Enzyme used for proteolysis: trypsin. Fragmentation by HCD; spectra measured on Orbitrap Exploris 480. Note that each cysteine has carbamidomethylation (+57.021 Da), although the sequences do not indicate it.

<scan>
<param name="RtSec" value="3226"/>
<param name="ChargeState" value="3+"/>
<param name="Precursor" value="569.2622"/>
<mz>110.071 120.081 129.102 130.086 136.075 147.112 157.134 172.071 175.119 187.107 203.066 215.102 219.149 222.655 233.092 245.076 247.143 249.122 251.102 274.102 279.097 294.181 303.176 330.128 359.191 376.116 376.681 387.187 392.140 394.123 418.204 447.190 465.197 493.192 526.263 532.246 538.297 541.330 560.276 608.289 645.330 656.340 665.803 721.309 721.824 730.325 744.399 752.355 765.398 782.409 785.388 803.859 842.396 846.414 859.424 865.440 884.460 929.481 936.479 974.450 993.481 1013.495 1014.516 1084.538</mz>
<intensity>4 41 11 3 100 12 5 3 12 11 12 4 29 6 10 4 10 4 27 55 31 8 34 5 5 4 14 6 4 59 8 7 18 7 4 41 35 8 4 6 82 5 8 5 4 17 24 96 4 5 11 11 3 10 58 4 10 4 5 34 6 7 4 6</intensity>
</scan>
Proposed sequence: VFEDMAEVEDTHRK (90%)
PTMs: none
Formula: C72H112N20O26S
Calculated monoisotopic mass: 1704.7777 Da
Precursor mass error: -7.6 ppm
Intensity explained: 17%
Bond coverage: 10 of 13
Measured neutral mass: 1704.765 Da
Peak labels: immonium F = 120.081, a(2) = 219.149, y(12)^2 = 730.325, y(1) = 147.112, y(13)^2 = 803.859, y(6) = 785.388, y(1)-H2O = 129.102, b(2) = 247.143, y(7) = 884.460, y(11)^2 = 665.803, y(8) = 1013.495, y(9) = 1084.538, y(10)^2 = 608.289, y(5) = 656.340, immonium H = 110.071, y(1)-NH3 = 130.086
Apparently also in the isolation window: YDDVLNDQR, 2+, precursor 569.26. Ions: y(1) = 175.119, b(2) = 279.097, y(2) = 303.176, b(3) = 394.123, y(3) = 418.204, b(4) = 493.192, y(4) = 532.246, y(5) = 645.330, y(6) = 744.399, y(7) = 859.424, y(8) = 974.450